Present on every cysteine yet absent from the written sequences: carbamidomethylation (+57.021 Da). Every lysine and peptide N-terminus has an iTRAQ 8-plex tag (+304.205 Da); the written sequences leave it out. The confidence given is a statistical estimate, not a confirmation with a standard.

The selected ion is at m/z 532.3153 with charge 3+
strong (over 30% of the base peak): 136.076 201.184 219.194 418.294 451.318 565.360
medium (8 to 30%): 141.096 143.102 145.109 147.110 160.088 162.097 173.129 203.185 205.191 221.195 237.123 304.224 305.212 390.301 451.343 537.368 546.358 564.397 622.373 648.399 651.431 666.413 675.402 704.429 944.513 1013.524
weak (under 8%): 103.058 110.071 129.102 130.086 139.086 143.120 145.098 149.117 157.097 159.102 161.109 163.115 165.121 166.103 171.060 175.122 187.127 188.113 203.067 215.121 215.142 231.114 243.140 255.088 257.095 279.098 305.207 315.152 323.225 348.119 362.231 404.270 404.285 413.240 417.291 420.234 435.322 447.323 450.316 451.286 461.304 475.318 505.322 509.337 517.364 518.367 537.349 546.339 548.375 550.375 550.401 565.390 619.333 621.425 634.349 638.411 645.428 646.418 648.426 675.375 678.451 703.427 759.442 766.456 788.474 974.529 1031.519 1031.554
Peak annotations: y1 +K (451.32), y2 +I (564.40), y3 +S (651.43), y4 +D (766.46), b1 +L (418.29), b2 +F (565.36), b3 +T (666.41), b5 +YD (944.51), b6 +S (1031.52), b3-H2O (648.40), b6-H2O (1013.52), a1 (390.30), a2 (537.37), a3 (638.41), imm(Y) (136.08), intact tag (305.21)
Proposed peptide: LFTYDSIK 99%
Calculated monoisotopic mass: 1593.9228 Da; Error: +0.8 ppm; Matched intensity: 42%; Stretches of unproven order: none

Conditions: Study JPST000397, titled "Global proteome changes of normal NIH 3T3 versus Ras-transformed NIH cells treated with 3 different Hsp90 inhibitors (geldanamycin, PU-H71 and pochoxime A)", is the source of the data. Species sampled: Mus musculus. Recorded for this sample: material: cultured fibroblast cells; time: 24 h treatment; medium: DMEM with 10% fetal bovine serum; mixed in run: normal NIH-3T3 and Ras-transformed NIH-3T3 cells treated with vehicle (DMSO), geldanamycin, PU-H71 or pochoxime A. Proteins were subjected to digestion with trypsin. The mass spectrometer was TripleTOF 5600.